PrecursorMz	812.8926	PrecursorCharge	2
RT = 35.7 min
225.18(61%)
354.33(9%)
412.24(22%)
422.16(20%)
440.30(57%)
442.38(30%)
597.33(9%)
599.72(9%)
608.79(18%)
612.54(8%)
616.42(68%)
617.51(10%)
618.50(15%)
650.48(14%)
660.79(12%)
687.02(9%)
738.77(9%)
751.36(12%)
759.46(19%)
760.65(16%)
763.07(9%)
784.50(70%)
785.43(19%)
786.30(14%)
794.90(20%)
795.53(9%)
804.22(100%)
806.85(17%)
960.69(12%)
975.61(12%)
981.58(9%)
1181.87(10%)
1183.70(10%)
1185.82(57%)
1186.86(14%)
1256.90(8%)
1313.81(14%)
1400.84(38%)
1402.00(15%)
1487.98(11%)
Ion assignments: 442.38 -> y4 | 759.46 -> y7 +GME | 975.61 -> y9 +SE | 1185.82 -> y11 +PL | 1256.90 -> y12 +A | 1313.81 -> y13 +G | 1400.84 -> y14 +S | 1487.98 -> y15 +S | 225.18 -> b2 +HS | 440.30 -> b5 +SGA | 650.48 -> b7 +PL | 1183.70 -> b12 | 422.16 -> b5-H2O | 412.24 -> a5 | 804.22 -> p-H2O²⁺ | 1186.86 -> y11 iso1 | 1402.00 -> y14 iso1
Sequences that fit:
- HSSGAPLSEGMEPVAR	secure
Calculated monoisotopic mass: 1623.7675 Da
Backbone bonds with an ion: 8 of 15
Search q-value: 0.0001
Observed mass: 1623.771 Da

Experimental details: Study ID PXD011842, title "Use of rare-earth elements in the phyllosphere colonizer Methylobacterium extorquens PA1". The material is from Methylorubrum extorquens PA1. Recorded for this sample: strain: PA1; material: bacterial cells. Digested with trypsin. For these measurements the instrument was Orbitrap Fusion and fragmentation was done by HCD. Fragment m/z values are accurate only to about 0.5.